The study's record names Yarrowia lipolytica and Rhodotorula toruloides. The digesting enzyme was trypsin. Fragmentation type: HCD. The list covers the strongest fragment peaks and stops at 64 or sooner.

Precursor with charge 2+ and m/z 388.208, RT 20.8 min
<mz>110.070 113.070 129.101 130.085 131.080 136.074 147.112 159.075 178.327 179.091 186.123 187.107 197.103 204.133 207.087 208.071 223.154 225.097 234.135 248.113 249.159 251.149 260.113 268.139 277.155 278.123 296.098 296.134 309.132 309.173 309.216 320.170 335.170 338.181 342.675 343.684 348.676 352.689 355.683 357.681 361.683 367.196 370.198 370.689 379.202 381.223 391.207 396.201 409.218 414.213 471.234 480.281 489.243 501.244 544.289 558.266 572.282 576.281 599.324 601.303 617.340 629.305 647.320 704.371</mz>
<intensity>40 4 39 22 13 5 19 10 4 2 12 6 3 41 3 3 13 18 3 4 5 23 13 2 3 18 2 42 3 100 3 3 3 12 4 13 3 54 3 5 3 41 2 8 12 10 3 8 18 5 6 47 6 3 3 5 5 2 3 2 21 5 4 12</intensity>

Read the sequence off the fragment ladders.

The precursor ion (m/z 388.208, charge 2+) has a neutral mass of 774.401 Da.

y fragments, read from the C-terminus, starting with one water and one proton (19.018):
y1 147.112: +128.094 = K
y2 204.133: +57.021 = G
y3 367.196: +163.063 = Y
y4 480.281: +113.085 = L/I
y5 617.340: +137.059 = H
y6 704.371: +87.031 = S
Last y ion to whole peptide (MH+): 71.04 = A

b ions in order from the N-terminus, measured from a proton (1.007):
b2 159.075: +158.068 = a gap consistent with A + S, or G + T
b3 296.134: +137.059 = H
b4 409.218: +113.084 = L/I
b5 572.282: +163.064 = Y
b6 629.305: +57.023 = G
Delta mass, final b ion to full peptide (MH+ minus water): 128.09 = K

ASHLYGK, calculated mass 774.402 Da, is the peptide that was matched. The steps do not tell L from I, so the letters chosen there are not shown by the ladders.

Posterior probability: 0.99
Explained peaks: 147.11: y1 | 204.13: y2 | 367.20: y3 | 480.28: y4 | 617.34: y5 | 309.17: y5++ | 704.37: y6 | 352.69: y6++ | 159.08: b2 | 296.13: b3 | 409.22: b4 | 572.28: b5 | 629.31: b6 | 129.10: y1-H2O | 130.09: y1-NH3 | 186.12: y2-H2O | 187.11: y2-NH3 | 343.68: y6-H2O++ | 278.12: b3-H2O | 391.21: b4-H2O | 131.08: a2 | 268.14: a3 | 381.22: a4 | 544.29: a5 | 601.30: a6 | 379.20: precursor-H2O++ | 197.10: int(SH-CO) | 207.09: int(SH-H2O) | 223.15: int(HL-CO) | 225.10: int(SH) | 249.16: int(LY-CO) | 251.15: int(HL) | 277.16: int(LY) | 320.17: int(SHL-H2O) | 338.18: int(SHL) | 414.21: int(HLY) | 471.23: int(HLYG) | 501.24: int(SHLY) | 110.07: imm(H) | 136.07: imm(Y)